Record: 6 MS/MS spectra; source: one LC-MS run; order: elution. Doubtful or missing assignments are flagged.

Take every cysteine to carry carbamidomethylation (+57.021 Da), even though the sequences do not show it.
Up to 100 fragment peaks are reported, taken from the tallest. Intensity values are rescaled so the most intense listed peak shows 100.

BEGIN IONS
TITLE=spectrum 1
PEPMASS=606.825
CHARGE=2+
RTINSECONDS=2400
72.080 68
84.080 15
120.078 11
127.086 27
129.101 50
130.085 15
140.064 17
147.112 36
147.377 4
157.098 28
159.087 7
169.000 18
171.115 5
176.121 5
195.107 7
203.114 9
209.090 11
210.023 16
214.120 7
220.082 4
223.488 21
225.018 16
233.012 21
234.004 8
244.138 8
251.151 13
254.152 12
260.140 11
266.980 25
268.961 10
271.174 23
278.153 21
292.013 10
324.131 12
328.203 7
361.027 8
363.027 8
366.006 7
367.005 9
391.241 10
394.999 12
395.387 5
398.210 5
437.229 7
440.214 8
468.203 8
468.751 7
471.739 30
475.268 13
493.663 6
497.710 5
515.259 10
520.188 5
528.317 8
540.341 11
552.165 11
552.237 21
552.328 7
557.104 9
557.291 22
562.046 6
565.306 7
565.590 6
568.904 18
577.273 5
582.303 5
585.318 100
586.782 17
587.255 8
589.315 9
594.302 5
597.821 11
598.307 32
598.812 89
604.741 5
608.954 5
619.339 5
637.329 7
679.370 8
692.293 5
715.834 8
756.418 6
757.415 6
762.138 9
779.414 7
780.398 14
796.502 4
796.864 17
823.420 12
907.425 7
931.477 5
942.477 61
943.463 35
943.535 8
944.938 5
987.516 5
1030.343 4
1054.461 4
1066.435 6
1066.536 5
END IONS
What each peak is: 147.112 y1 +K, 278.153 y2 +M, 391.241 y3 +I, 619.339 y5 +LD, 756.418 y6 +H, 942.477 y8 +GE, 471.739 y8 2+, 557.291 y9 2+ +K[Carbamyl], 271.174 b2 +VK[Carbamyl], 328.203 b3 +G, 594.302 b5 +EH, 1066.536 b9, 129.101 y1-H2O, 130.085 y1-NH3, 254.152 b2-NH3, 440.214 b4-NH3, 577.273 b5-NH3, 597.821 prec-H2O 2+, 598.307 prec-NH3 2+, 324.131 int GEH, 72.080 Imm-V, 84.080 Imm-K-NH3
Possible sequences: {"VK[Carbamyl]GEHLDIMK": "90%"}
Calculated monoisotopic mass: 1211.6332 Da
Explained intensity: 33%
Observed mass: 1211.635 Da
Order not fixed by the main ion series: L6-D7

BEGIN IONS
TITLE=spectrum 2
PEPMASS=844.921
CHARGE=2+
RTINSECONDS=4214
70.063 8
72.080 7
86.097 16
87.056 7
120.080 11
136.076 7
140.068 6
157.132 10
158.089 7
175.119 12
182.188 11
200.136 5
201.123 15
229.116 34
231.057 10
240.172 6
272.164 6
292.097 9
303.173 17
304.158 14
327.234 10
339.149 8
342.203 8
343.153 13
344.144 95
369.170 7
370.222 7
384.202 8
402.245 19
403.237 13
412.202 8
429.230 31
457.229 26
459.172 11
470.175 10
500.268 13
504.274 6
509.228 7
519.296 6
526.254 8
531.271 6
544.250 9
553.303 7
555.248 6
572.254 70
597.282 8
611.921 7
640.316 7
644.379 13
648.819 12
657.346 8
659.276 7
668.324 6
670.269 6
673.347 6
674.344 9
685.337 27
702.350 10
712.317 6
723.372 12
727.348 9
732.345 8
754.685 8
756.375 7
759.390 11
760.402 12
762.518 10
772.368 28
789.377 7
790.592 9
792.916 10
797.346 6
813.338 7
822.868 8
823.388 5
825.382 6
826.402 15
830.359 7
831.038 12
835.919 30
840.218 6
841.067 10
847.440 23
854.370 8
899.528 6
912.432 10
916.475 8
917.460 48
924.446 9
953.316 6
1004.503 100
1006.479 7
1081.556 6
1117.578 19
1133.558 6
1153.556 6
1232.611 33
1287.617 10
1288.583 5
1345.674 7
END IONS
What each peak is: 175.119 y1 +R, 303.173 y2 +Q, 402.245 y3 +V, 644.379 y5 +LQ[Deamidated], 759.390 y6 +D, 917.460 y8 +AS, 1004.503 y9 +S, 1117.578 y10 +L, 1232.611 y11 +D, 1345.674 y12 +L, 673.347 y12 2+, 229.116 b2 +LD, 344.144 b3 +D, 457.229 b4 +L, 572.254 b5 +D, 685.337 b6 +L, 772.368 b7 +S, 1287.617 b12, 912.432 b9-H2O, 201.123 a2, 429.230 a4, 657.346 a6, 835.919 prec-H2O 2+, 342.203 int LDL, 459.172 int DDLD, 72.080 Imm-V, 86.097 Imm-L/I
Possible sequences: {"LDDLDLSASDLQ[Deamidated]VQR": "90%"}
Calculated monoisotopic mass: 1687.8265 Da
Explained intensity: 54%
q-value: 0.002
Observed mass: 1687.827 Da
Order not fixed by the main ion series: L1-D2, A8-S9, L11-Q12

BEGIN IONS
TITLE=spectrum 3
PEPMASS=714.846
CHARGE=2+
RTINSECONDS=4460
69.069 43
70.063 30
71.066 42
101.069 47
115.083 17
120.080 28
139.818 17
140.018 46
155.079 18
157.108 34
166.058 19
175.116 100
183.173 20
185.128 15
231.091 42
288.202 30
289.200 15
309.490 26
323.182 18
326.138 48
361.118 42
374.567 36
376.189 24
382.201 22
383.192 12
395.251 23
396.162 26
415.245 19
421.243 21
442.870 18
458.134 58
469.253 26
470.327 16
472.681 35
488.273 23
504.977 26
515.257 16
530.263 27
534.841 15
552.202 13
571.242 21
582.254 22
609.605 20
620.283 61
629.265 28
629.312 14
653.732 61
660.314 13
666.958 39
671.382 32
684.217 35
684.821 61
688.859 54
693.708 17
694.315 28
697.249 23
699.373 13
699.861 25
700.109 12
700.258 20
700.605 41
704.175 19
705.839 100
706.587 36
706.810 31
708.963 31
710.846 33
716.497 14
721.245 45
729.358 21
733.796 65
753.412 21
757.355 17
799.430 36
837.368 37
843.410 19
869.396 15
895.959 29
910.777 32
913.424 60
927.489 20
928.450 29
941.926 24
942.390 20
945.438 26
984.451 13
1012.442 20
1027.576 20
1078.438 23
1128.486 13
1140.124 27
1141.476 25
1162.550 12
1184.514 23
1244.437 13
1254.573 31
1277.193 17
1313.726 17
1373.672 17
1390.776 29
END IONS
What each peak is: nothing assigned
Possible sequences: unidentified
Observed mass: 1427.677 Da

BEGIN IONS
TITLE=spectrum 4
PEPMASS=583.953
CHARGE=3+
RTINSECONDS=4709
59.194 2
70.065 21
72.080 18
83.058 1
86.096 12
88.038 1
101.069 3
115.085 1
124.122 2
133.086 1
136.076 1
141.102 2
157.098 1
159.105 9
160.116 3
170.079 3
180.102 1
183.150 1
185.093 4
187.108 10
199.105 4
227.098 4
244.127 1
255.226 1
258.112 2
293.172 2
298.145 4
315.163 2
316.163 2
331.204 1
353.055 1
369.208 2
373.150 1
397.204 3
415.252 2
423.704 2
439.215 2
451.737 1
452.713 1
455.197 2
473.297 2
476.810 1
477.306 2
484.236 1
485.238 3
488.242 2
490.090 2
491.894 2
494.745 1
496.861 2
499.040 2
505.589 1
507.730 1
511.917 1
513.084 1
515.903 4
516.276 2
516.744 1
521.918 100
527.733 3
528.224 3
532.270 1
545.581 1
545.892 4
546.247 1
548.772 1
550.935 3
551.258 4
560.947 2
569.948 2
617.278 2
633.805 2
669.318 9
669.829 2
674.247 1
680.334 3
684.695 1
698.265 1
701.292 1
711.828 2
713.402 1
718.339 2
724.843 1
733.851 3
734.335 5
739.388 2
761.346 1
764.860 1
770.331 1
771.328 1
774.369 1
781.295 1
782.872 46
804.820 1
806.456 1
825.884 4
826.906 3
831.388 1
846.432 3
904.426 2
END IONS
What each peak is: nothing assigned
Possible sequences: no reliable match
Observed mass: 1748.837 Da

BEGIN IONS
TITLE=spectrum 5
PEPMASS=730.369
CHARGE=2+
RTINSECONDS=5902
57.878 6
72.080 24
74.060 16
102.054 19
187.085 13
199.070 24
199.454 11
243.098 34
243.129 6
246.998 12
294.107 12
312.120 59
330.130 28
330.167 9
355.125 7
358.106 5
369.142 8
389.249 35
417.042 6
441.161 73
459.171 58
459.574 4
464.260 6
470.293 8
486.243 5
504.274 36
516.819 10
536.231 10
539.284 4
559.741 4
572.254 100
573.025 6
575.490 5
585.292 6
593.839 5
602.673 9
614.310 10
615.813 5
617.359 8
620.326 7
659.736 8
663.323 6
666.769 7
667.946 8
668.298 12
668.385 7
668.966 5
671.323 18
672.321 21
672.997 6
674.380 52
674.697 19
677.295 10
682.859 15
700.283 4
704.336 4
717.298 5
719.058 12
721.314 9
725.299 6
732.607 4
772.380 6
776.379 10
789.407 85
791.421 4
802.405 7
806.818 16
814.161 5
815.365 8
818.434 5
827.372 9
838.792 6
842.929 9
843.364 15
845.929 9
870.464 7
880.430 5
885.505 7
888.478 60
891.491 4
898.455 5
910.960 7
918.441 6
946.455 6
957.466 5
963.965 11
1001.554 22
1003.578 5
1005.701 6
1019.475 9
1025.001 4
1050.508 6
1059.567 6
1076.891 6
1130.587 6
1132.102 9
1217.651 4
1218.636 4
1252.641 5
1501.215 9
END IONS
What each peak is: 389.249 y3 +TLR, 504.274 y4 +D, 617.359 y5 +I, 674.380 y6 +G, 789.407 y7 +D, 888.478 y8 +V, 1001.554 y9 +L, 1130.587 y10 +E, 1217.651 y11 +S, 243.098 b2 +[Formyl]-DV, 330.130 b3 +S, 459.171 b4 +E, 572.254 b5 +L, 671.323 b6 +V, 843.364 b8 +DG, 772.380 y7-NH3, 870.464 y8-H2O, 312.120 b3-H2O, 441.161 b4-H2O, 330.167 int SEL, 72.080 Imm-V, 74.060 Imm-T, 102.054 Imm-E
Possible sequences: {"[Formyl]-DVSELVDGIDTLR": "90%"}
Calculated monoisotopic mass: 1458.7202 Da
Explained intensity: 57%
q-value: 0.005
Observed mass: 1458.723 Da
Order not fixed by the main ion series: D1-V2, T11-R13

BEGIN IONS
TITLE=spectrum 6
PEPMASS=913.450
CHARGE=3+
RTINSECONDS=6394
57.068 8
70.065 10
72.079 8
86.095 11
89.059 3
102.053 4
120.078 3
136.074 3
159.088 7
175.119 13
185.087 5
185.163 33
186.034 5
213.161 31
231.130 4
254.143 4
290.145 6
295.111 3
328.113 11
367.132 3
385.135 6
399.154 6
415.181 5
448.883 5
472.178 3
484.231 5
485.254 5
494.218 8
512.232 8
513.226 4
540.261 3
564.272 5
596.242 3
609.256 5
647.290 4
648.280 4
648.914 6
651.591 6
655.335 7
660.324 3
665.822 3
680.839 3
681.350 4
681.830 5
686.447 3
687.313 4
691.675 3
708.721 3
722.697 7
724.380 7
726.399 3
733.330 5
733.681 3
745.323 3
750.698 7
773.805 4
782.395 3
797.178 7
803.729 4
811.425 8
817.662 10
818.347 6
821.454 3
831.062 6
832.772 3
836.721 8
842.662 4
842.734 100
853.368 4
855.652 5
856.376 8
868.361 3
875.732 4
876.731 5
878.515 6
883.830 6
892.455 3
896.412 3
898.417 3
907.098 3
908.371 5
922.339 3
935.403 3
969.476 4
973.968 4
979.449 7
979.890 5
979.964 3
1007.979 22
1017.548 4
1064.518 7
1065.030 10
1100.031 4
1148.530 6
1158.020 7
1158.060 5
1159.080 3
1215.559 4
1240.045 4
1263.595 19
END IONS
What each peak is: 175.119 y1 +R, 290.145 y2 +D, 647.290 y5 +ELD, 680.839 y11 2+, 1007.979 y17 2+, 1064.518 y18 2+ +L, 1100.031 y19 2+ +A, 1263.595 y22 2+ +PDD, 842.734 y22 3+, 213.161 b2 +IV, 540.261 b5 +PDD, 724.380 b7 +AL, 1148.530 y20-H2O 2+, 892.455 b9-H2O, 1159.080 b21-NH3 2+, 185.163 a2, 328.113 int PDD, 415.181 int DDAL, 485.254 int LEEI, 512.232 int PDDAL, 70.065 Imm-P, 72.079 Imm-V, 86.095 Imm-L/I, 102.053 Imm-E
Possible sequences: {"IVPDDALGEPLEEIRTEVN[Deamidated]ELDDR": "75%"}
Observed mass: 2737.328 Da

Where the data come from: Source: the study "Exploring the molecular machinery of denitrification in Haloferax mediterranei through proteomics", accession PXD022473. The sample material stems from Haloferax mediterranei ATCC 33500. The study characterises the membrane proteome of the haloarchaeon Haloferax mediterranei grown anaerobically with nitrate (denitrifying conditions). Membranes were solubilised with Triton X-100 into micelles, which were enriched for denitrification enzymes by two anion-exchange chromatography steps, and the crude extract and eluates were analysed by LC-MS/MS. Experimental condition: strain: R-4 (ATCC 33500); material: membrane fraction (detergent micelles); genotype: wild type; treatment: anaerobic with 50 mM nitrate (denitrifying); time: 6 days anaerobic incubation; medium: 20% salt water with 0.5% yeast extract; extract: Triton X-100 solubilised membrane proteins; method: reversed-phase peptide LC, positive ESI QTOF, Auto MS/MS. The digest was prepared with trypsin. Fragmentation was carried out by CID.